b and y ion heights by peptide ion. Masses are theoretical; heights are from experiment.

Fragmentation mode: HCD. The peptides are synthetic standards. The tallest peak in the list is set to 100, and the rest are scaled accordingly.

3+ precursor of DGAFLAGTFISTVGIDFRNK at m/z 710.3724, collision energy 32
1249.690;24 [y11]
1136.606;66 [y10]
1049.574;16 [y9]
948.526;21 [y8]
943.512;12 [y17^2]
869.978;28 [y16^2]
849.458;57 [y7]
813.436;61 [y15^2]
792.436;8 [y6]
777.917;44 [y14^2]
749.407;12 [y13^2]
698.883;11 [y12^2]
679.352;16 [y5]
625.349;15 [y11^2]
568.807;13 [y10^2]
564.325;40 [y4]
504.245;11 [b5]
391.161;31 [b4]
261.156;21 [y2]
244.093;100 [b3]
173.056;62 [b2]
147.113;10 [y1]

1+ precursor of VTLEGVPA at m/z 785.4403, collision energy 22
696.393;9 [b7]
599.340;100 [b6]
500.271;21 [b5]
443.250;3 [b4]
187.108;8 [y2]

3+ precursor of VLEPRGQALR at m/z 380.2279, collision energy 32
780.436;6 [b7]
595.356;3 [b5]
544.320;10 [y5]
520.304;42 [y9^2]
487.299;2 [y4]
463.762;14 [y8^2]
399.241;100 [y7^2]
390.722;14 [b7^2]
359.240;2 [y3]
350.714;1 [y6^2]
342.202;4 [b3]
298.182;1 [b5^2]
288.203;2 [y2]
213.160;5 [b2]
175.119;25 [y1]

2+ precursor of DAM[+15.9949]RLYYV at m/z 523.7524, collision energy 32
929.419;26 [b7]
860.433;7 [y6]
766.355;100 [b6]
713.398;8 [y5]
603.292;48 [b5]
490.208;23 [b4]
383.681;3 [b6^2]
334.107;1 [b3]
302.150;5 [b5^2]
281.150;47 [y2]
245.608;3 [b4^2]
187.071;7 [b2]
118.086;28 [y1]